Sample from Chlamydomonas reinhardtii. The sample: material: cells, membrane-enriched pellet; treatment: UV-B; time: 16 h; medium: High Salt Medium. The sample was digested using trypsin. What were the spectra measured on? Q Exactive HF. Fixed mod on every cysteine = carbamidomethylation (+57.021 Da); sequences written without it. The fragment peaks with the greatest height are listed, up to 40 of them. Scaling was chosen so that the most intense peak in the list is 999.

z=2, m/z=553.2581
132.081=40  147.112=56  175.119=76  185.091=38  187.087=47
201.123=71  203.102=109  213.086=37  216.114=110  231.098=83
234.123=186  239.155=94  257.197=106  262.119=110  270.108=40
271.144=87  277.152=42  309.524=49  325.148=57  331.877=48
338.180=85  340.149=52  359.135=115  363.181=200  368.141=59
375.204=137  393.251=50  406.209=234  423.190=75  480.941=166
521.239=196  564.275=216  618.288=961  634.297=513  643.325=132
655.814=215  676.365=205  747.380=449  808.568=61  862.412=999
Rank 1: GWDLGVDGMR, firm, 99%
Elemental formula: C47H72N14O15S | Theoretical neutral mass: 1104.5022 Da | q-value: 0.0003 | Residues whose order the peaks leave open: G1-W2, G5-D7, G8-M9
Fragment assignments: 175.119 is y1 | 216.114 is a2 | 359.135 is b3 | 363.181 is y3 | 423.190 is y8-NH3++ | 634.297 is y6 | 747.380 is y7 | 862.412 is y8